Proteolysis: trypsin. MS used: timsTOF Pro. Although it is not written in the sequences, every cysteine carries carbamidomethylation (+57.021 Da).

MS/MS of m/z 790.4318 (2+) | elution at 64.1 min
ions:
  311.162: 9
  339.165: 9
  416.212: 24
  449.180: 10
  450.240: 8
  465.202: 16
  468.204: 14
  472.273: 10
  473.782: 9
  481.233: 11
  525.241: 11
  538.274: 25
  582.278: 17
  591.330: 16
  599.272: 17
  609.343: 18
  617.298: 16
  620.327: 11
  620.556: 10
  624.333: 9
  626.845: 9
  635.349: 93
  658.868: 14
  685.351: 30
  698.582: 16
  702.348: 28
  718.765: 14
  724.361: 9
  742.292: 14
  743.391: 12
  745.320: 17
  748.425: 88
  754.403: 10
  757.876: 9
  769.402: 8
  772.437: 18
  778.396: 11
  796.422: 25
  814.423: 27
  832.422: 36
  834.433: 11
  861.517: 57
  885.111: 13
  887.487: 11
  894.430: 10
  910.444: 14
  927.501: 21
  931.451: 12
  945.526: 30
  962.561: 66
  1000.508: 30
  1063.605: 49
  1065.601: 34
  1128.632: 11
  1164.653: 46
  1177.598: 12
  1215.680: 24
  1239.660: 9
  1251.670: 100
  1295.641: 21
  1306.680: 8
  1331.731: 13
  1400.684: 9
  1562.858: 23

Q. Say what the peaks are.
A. 635.349 (y5) | 748.425 (y6) | 861.517 (y7) | 962.561 (y8) | 1063.605 (y9) | 1164.653 (y10) | 1251.670 (y11) | 416.212 (b5) | 832.422 (b9) | 945.526 (b10) | 814.423 (b9-H2O) | 927.501 (b10-H2O)

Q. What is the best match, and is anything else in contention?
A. ASAVSTTTILPSYIR
P(correct): 0.99

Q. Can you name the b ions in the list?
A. b5, b9 and b10.

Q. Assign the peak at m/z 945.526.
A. At m/z 945.526: b10, corresponding to the first 10 residues (ASAVSTTTIL), charge 1+.

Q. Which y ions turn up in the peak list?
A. y5, y6, y7, y8, y9, y10 and y11.

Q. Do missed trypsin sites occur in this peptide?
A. No, none.